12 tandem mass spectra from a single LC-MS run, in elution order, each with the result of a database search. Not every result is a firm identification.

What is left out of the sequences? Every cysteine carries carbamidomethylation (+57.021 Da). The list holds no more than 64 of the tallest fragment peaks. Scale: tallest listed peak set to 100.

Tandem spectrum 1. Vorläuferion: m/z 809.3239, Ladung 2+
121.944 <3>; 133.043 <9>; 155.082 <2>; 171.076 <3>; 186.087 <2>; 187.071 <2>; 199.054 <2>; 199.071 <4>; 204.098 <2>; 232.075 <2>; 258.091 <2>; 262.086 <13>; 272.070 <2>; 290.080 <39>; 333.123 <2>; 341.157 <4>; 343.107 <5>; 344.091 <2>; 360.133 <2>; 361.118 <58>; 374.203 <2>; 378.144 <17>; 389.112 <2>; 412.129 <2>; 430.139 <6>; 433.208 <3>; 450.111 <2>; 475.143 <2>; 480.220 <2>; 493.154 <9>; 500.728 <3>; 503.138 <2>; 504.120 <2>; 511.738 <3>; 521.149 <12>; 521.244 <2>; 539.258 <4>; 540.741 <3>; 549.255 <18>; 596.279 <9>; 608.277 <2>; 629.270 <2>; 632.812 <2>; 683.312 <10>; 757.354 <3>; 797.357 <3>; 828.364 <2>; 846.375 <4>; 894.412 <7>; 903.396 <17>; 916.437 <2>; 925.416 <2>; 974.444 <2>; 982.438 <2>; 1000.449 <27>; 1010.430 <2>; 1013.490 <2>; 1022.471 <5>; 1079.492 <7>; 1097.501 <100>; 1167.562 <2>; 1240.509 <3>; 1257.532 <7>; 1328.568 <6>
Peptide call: CEACPPGYSGPTHQG
Est. probability: 99%
Calculated mass: 1616.6348 Da
Precursor mass error: -0.9 ppm
Precursor neutral mass: 1616.633 Da
Ions assigned:
  133.043 a1
  155.082 PG internal
  186.087 y2-H2O
  187.071 y2-NH3
  204.098 y2
  232.075 AC internal
  258.091 CP internal
  262.086 a2
  272.070 b2-H2O
  290.080 b2
  333.123 a3
  341.157 y3
  343.107 b3-H2O
  361.118 b3
  493.154 a4
  500.728 y10²⁺
  503.138 b4-H2O
  521.149 b4
  521.244 y5-H2O
  539.258 y5
  540.741 y11-NH3²⁺
  549.255 y11²⁺
  596.279 y6
  629.270 y12²⁺
  683.312 y7
  828.364 y8-H2O
  846.375 y8
  903.396 y9
  982.438 y10-H2O
  1000.449 y10
  1079.492 y11-H2O
  1097.501 y11
  1240.509 y12-NH3
  1257.532 y12
  1328.568 y13

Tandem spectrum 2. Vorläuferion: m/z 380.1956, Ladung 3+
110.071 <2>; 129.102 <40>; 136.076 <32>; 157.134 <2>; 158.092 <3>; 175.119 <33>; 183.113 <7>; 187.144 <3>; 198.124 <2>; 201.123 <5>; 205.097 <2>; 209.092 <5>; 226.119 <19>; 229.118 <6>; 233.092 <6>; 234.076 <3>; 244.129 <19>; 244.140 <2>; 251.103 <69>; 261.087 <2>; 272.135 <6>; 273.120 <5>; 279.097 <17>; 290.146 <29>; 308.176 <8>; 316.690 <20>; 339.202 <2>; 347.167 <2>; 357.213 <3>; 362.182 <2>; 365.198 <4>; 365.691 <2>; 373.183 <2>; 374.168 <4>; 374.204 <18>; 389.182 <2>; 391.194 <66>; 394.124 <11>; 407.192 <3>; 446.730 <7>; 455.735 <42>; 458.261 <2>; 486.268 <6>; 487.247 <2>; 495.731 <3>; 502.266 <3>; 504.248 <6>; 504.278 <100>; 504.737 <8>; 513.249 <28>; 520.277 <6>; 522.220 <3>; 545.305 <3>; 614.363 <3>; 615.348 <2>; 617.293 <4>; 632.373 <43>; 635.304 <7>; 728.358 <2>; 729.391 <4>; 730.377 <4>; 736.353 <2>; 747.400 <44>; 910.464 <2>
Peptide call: LN[Deamidated]YN[Deamidated]KLTDR
Est. probability: 99%
Calculated mass: 1137.5666 Da
Precursor mass error: -1.4 ppm
Precursor neutral mass: 1137.565 Da
Ions assigned:
  136.076 imm Y
  158.092 y1-NH3
  175.119 y1
  201.123 a2
  229.118 b2
  244.129 y4-NH3²⁺
  251.103 N[Deamidated]Y-CO internal
  272.135 y2-H2O
  273.120 y2-NH3
  279.097 N[Deamidated]Y internal
  290.146 y2
  308.176 y5-NH3²⁺
  316.690 y5²⁺
  357.213 N[Deamidated]KL internal
  365.198 y6-H2O²⁺
  365.691 b6-H2O²⁺
  373.183 y3-H2O
  374.168 b3-H2O
  374.204 y6²⁺
  391.194 y3
  394.124 N[Deamidated]YN[Deamidated] internal
  407.192 YN[Deamidated]K internal
  446.730 y7-H2O²⁺
  455.735 y7²⁺
  458.261 N[Deamidated]KLT internal
  486.268 y4-H2O
  487.247 y4-NH3
  504.248 y8-H2O²⁺
  504.278 y4
  504.737 y8-NH3²⁺
  513.249 y8²⁺
  520.277 YN[Deamidated]KL internal
  522.220 N[Deamidated]YN[Deamidated]K internal
  614.363 y5-H2O
  615.348 y5-NH3
  617.293 b5-H2O
  632.373 y5
  635.304 b5
  729.391 y6-H2O
  730.377 b6-H2O
  747.400 y6
  910.464 y7

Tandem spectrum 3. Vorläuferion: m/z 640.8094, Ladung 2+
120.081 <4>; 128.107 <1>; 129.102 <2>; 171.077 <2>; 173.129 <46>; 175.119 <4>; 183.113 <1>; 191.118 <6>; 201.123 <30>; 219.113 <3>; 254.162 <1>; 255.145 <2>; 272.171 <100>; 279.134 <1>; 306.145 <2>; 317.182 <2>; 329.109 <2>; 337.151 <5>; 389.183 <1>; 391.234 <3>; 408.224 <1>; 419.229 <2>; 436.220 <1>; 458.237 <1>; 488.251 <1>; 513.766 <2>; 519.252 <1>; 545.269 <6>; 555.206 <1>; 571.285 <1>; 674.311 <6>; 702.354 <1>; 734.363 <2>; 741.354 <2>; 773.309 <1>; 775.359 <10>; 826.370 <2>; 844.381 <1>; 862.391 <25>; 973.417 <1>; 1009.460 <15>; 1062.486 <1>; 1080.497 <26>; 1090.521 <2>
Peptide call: TVAFSTESADPR
Est. probability: 99%
Calculated mass: 1279.6044 Da
Precursor mass error: -0.2 ppm
Precursor neutral mass: 1279.604 Da
Ions assigned:
  120.081 imm F
  173.129 a2
  175.119 y1
  183.113 b2-H2O
  191.118 AF-CO internal
  201.123 b2
  219.113 AF internal
  254.162 y2-H2O
  255.145 y2-NH3
  272.171 y2
  306.145 AFS internal
  391.234 a4
  419.229 b4
  458.237 y4
  488.251 b5-H2O
  545.269 y5
  674.311 y6
  775.359 y7
  844.381 y8-H2O
  862.391 y8
  1062.486 y10-H2O
  1080.497 y10

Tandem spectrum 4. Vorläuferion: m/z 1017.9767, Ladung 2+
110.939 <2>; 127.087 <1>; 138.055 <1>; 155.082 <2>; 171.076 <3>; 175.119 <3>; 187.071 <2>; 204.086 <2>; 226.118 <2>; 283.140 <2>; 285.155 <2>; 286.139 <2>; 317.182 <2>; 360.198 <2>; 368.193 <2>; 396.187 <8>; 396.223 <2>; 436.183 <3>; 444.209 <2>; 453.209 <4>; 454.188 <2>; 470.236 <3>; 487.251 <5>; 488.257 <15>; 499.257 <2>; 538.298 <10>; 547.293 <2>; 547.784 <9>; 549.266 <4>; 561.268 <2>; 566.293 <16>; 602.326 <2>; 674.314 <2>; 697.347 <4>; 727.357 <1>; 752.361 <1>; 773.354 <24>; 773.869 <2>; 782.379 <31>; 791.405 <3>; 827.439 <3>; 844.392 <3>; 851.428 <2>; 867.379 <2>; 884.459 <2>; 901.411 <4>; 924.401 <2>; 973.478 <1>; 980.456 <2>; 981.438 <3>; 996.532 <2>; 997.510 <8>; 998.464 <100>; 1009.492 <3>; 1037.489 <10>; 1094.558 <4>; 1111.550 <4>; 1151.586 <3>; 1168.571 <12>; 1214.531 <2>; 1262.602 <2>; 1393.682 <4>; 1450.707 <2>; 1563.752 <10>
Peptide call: GLDGEP[Oxidation]GPQGLPGAP[Oxidation]GDQGQR
Est. probability: 75%
Precursor neutral mass: 2033.939 Da
Ions assigned:
  127.087 GP-CO internal
  155.082 GP internal
  171.076 P[Oxidation]G internal
  175.119 y1
  187.071 GE internal
  226.118 PQ internal
  283.140 GPQ internal
  286.139 b3
  360.198 y3
  396.187 P[Oxidation]GPQ internal
  396.223 PQGL internal
  453.209 P[Oxidation]GPQG internal
  454.188 b5-H2O
  488.257 y4
  566.293 P[Oxidation]GPQGL internal
  697.347 y14²⁺
  773.354 y7
  773.869 y16-NH3²⁺
  782.379 y16²⁺
  844.392 y8
  867.379 b9
  901.411 y9
  924.401 b10
  980.456 y10-H2O
  981.438 y10-NH3
  998.464 y10
  1009.492 a11
  1037.489 b11
  1111.550 y11
  1168.571 y12
  1262.602 b14
  1393.682 y14
  1450.707 y15
  1563.752 y16

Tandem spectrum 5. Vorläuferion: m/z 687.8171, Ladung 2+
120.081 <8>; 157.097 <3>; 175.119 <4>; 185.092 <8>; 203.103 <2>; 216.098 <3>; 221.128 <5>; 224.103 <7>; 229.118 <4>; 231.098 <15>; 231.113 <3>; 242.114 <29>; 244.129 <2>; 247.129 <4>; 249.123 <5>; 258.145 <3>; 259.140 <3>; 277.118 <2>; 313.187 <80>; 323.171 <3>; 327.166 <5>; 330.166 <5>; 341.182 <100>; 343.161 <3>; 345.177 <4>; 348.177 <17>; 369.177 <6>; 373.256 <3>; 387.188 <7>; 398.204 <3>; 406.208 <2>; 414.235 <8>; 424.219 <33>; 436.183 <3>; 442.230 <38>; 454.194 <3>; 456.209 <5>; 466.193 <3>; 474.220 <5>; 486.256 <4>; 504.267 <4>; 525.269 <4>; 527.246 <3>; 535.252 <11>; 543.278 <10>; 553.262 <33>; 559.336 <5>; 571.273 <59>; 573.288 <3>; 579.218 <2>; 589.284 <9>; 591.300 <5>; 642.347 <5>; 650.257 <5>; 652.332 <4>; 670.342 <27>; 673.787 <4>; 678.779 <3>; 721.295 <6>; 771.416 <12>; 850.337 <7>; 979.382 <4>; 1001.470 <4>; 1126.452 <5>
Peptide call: GTSQN[Deamidated]DPN[Deamidated]WVVR
Est. probability: 40%
Precursor neutral mass: 1373.620 Da
Ions assigned:
  175.119 y1
  373.256 y3
  559.336 y4
  771.416 y6
  1001.470 y8

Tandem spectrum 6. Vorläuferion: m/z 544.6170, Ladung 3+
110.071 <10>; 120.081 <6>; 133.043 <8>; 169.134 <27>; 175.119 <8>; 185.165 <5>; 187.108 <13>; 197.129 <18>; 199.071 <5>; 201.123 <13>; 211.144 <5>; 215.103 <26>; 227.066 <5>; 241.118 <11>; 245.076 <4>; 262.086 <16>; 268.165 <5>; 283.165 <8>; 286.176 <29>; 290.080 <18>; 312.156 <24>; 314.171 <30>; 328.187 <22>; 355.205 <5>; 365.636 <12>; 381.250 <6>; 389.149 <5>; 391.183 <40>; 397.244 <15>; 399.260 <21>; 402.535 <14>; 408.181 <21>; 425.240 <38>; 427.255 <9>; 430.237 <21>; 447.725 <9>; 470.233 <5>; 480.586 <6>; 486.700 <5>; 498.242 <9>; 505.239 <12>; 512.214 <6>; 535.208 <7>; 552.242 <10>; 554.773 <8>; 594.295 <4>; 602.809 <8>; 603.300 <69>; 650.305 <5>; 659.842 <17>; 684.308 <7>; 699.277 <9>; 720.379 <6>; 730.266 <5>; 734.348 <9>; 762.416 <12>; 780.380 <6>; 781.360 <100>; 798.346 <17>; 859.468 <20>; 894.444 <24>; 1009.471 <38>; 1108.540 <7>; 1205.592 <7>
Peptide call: VDVIPVN[Deamidated]LPGEHGQ[Deamidated]R
Est. probability: 99%
Calculated mass: 1630.8315 Da
Precursor mass error: -1.4 ppm
Precursor neutral mass: 1630.829 Da
Ions assigned:
  110.071 imm H
  169.134 PV-CO internal
  175.119 y1
  187.108 a2
  197.129 PV internal
  211.144 IP internal
  215.103 b2
  268.165 LPG internal
  286.176 a3
  312.156 PVN[Deamidated] internal
  314.171 b3
  328.187 DVI internal
  391.183 y7²⁺
  399.260 a4
  425.240 DVIP internal
  427.255 b4
  447.725 y8²⁺
  498.242 y4
  505.239 y9²⁺
  554.773 y10²⁺
  594.295 y11-H2O²⁺
  603.300 y11²⁺
  659.842 y12²⁺
  684.308 y6
  781.360 y7
  894.444 y8
  1009.471 y9
  1108.540 y10
  1205.592 y11

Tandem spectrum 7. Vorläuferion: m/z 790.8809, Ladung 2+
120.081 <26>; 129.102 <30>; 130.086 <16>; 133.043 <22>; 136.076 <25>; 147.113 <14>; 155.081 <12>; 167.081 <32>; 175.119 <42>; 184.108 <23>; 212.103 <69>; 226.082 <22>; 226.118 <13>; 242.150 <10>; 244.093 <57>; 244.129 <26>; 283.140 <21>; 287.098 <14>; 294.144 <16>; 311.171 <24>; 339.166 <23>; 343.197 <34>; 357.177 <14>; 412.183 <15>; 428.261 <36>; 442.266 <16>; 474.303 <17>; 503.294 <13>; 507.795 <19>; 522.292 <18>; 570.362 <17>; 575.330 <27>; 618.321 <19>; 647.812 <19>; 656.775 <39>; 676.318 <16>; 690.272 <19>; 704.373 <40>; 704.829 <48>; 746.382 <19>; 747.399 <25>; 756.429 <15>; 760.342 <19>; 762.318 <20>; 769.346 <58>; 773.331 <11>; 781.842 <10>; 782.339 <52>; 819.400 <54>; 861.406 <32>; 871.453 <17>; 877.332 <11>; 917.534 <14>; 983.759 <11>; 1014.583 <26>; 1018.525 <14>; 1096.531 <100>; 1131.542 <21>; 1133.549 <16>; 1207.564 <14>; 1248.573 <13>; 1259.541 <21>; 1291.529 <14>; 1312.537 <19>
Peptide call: ENIQPGQEYN[Deamidated]FLK
Est. probability: 70%
Precursor neutral mass: 1579.747 Da
Ions assigned:
  120.081 imm F
  129.102 y1-H2O
  130.086 y1-NH3
  136.076 imm Y
  147.113 y1
  226.082 b2-H2O
  244.093 b2
  283.140 QPG internal
  339.166 b3-H2O
  357.177 b3
  412.183 PGQE internal
  522.292 y4
  690.272 PGQEYN[Deamidated] internal
  1096.531 y9
  1207.564 y10-NH3

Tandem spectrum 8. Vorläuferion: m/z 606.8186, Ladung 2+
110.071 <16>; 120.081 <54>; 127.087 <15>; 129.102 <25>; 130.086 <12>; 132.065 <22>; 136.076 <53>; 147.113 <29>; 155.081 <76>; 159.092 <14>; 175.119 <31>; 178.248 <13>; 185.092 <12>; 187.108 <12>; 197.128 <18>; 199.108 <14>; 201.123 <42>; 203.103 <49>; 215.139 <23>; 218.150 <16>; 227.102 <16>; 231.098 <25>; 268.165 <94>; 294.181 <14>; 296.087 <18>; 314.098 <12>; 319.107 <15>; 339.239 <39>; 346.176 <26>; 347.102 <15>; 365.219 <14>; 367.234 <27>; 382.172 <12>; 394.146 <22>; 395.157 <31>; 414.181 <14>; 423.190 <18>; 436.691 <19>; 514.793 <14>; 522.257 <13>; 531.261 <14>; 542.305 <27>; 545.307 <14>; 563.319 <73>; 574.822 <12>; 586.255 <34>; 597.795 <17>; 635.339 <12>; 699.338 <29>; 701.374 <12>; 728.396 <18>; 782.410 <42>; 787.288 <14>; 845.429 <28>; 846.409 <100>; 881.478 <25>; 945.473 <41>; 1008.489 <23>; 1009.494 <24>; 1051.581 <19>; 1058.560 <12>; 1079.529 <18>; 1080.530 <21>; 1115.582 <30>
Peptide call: PGLVFLYM[Oxidation]EK
Est. probability: 99%
Calculated mass: 1211.6260 Da
Precursor mass error: -2.8 ppm
Precursor neutral mass: 1211.623 Da
Ions assigned:
  120.081 imm F
  127.087 a2
  129.102 y1-H2O
  130.086 y1-NH3
  136.076 imm Y
  147.113 y1
  155.081 b2
  268.165 b3
  339.239 a4
  367.234 b4
  423.190 y3
  522.257 y4-CH4SO
  574.822 p-CH4SO²⁺
  586.255 y4
  635.339 y5-CH4SO
  699.338 y5
  782.410 y6-CH4SO
  846.409 y6
  881.478 y7-CH4SO
  945.473 y7
  1051.581 y9-CH4SO
  1058.560 y8
  1115.582 y9

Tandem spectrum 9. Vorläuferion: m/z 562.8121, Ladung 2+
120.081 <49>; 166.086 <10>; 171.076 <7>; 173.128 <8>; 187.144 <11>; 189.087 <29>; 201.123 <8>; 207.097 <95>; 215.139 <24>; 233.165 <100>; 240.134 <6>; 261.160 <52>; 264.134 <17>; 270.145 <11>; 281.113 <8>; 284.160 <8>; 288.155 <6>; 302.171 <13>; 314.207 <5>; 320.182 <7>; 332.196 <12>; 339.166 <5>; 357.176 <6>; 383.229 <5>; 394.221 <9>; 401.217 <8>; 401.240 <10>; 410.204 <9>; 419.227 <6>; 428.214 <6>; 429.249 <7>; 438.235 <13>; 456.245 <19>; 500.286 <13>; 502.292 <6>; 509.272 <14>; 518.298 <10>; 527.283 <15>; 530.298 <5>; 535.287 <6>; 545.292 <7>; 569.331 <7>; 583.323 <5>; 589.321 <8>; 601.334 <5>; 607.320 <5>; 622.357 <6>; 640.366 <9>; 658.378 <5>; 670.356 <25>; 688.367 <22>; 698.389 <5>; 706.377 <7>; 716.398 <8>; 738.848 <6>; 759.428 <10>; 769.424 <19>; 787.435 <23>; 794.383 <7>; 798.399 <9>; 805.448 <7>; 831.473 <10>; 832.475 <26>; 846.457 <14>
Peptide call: FLASVSTVLTS
Est. probability: 99%
Calculated mass: 1123.6125 Da
Precursor mass error: -2.5 ppm
Precursor neutral mass: 1123.610 Da
Ions assigned:
  120.081 imm F
  173.128 TV-CO internal
  187.144 LT-CO internal
  189.087 y2-H2O
  201.123 TV internal
  207.097 y2
  215.139 LT internal
  233.165 a2
  261.160 b2
  270.145 VST-H2O internal
  288.155 VST internal
  302.171 y3-H2O
  314.207 TVL internal
  320.182 y3
  332.196 b3
  401.217 b4-H2O
  401.240 y4-H2O
  419.227 b4
  500.286 b5-H2O
  502.292 y5-H2O
  518.298 b5
  589.321 y6-H2O
  688.367 b7-H2O
  706.377 b7
  787.435 b8-H2O
  805.448 b8
  846.457 y9-H2O

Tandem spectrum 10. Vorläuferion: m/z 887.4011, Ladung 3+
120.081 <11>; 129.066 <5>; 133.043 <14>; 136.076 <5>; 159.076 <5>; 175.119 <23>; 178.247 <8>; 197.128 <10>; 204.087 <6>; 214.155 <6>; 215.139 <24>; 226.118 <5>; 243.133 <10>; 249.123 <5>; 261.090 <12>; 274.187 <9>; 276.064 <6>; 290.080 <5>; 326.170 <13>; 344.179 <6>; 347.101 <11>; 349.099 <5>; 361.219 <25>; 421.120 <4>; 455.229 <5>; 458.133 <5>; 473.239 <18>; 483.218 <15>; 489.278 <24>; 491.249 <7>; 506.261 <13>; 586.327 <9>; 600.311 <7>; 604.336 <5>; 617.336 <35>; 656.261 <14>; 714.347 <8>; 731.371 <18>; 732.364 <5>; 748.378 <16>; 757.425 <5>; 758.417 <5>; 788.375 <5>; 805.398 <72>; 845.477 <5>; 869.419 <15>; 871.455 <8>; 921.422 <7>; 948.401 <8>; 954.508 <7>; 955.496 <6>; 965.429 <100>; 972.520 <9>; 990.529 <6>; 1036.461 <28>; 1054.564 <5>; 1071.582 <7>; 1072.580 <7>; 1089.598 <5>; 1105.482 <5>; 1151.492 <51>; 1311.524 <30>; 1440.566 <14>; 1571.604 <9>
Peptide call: EITFLK[Carbamyl]NTVMECDACGMQQSVR
Est. probability: 90%
Calculated mass: 2659.1863 Da
Precursor mass error: -1.8 ppm
Precursor neutral mass: 2659.181 Da
Ions assigned:
  120.081 imm F
  133.043 imm C(cam)
  175.119 y1
  215.139 a2
  243.133 b2
  249.123 TF internal
  261.090 ME internal
  274.187 y2
  276.064 CD internal
  290.080 EC internal
  326.170 b3-H2O
  344.179 b3
  347.101 CDA internal
  349.099 CGM internal
  361.219 y3
  421.120 MEC internal
  473.239 b4-H2O
  483.218 y8²⁺
  489.278 y4
  491.249 b4
  586.327 b5-H2O
  600.311 y5-NH3
  604.336 b5
  617.336 y5
  656.261 y11²⁺
  748.378 y6
  757.425 b6-H2O
  788.375 y7-NH3
  805.398 y7
  948.401 y8-NH3
  965.429 y8
  972.520 b8-H2O
  990.529 b8
  1036.461 y9
  1071.582 b9-H2O
  1072.580 b9-H2O 13C
  1089.598 b9
  1151.492 y10
  1311.524 y11
  1440.566 y12
  1571.604 y13

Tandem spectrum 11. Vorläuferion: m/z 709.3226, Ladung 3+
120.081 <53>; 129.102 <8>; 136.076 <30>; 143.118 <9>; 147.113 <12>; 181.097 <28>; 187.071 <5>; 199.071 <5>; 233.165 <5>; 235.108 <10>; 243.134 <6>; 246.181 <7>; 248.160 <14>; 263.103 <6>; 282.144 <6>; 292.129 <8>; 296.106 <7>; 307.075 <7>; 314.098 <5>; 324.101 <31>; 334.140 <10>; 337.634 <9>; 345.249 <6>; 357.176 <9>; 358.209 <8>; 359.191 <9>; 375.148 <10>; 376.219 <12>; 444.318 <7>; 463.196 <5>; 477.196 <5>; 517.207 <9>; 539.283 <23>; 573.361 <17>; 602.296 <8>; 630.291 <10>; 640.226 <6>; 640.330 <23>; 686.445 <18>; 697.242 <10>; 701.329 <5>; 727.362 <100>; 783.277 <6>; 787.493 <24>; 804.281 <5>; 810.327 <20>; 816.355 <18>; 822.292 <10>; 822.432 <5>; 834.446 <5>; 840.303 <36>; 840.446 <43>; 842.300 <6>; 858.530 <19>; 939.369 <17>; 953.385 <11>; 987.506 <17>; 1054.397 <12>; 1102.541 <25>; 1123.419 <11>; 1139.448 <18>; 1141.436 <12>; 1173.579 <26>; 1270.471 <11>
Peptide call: YCPTTCGIADFLSTYQTK
Est. probability: 99%
Calculated mass: 2124.9496 Da
Precursor mass error: -1.7 ppm
Precursor neutral mass: 2124.946 Da
Ions assigned:
  120.081 imm F
  129.102 y1-H2O
  136.076 imm Y
  147.113 y1
  187.071 AD internal
  235.108 DF-CO internal
  248.160 y2
  263.103 DF internal
  292.129 YQ internal
  296.106 a2
  324.101 b2
  334.140 ADF internal
  357.176 GIAD internal
  358.209 y3-H2O
  359.191 y3-NH3
  376.219 y3
  517.207 PTTCG internal
  539.283 y4
  630.291 PTTCGI internal
  640.330 y5
  727.362 y6
  783.277 b6
  822.292 b7-H2O
  822.432 y7-H2O
  840.303 b7
  840.446 y7
  953.385 b8
  987.506 y8
  1102.541 y9
  1139.448 b10
  1173.579 y10

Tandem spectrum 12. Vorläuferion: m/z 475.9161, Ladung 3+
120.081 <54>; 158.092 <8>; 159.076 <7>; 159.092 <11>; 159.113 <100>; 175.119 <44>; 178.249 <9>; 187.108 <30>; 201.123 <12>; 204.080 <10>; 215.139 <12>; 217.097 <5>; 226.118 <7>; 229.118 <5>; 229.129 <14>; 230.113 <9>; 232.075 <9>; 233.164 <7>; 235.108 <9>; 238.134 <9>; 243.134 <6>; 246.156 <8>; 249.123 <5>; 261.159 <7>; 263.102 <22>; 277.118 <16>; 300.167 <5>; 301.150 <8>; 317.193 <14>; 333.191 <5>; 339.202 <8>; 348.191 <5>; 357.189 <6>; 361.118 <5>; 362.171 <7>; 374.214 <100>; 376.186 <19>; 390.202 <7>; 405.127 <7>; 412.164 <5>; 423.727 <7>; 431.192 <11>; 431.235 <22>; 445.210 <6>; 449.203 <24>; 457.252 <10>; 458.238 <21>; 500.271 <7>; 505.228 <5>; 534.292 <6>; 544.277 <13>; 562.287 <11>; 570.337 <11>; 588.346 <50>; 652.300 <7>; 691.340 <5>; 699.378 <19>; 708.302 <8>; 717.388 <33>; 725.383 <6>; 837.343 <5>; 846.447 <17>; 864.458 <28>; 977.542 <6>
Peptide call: SVFDIFELTGAAR
Est. probability: 99%
Calculated mass: 1424.7300 Da
Precursor mass error: -2.5 ppm
Precursor neutral mass: 1424.726 Da
Ions assigned:
  120.081 imm F
  158.092 y1-NH3
  159.076 TG internal
  159.113 a2
  175.119 y1
  187.108 b2
  201.123 DI-CO internal
  215.139 LT internal
  229.118 DI internal
  229.129 y2-NH3
  230.113 TGA internal
  233.164 IF-CO internal
  235.108 FD-CO internal
  238.134 y5²⁺
  243.134 EL internal
  246.156 y2
  249.123 FE-CO internal
  261.159 IF internal
  263.102 FD internal
  277.118 FE internal
  300.167 y3-NH3
  301.150 TGAA internal
  317.193 y3
  357.189 y4-NH3
  362.171 VFD internal
  374.214 y4
  376.186 FDI internal
  390.202 IFE internal
  423.727 y8-H2O²⁺
  431.192 b4-H2O
  449.203 b4
  457.252 y5-H2O
  458.238 y5-NH3
  505.228 DIFE internal
  534.292 a5
  544.277 b5-H2O
  562.287 b5
  570.337 y6-H2O
  588.346 y6
  691.340 b6-H2O
  699.378 y7-H2O
  717.388 y7
  846.447 y8-H2O
  864.458 y8
  977.542 y9

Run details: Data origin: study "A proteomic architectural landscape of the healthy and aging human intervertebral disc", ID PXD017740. Source species: Homo sapiens. Conditions of this sample: material: intervertebral disc; extract: 4M guanidine hydrochloride extract, tryptic peptides; fraction: high pH reversed-phase fraction 2. The protease here was trypsin. Instrument = Orbitrap Fusion Lumos; fragmentation = HCD.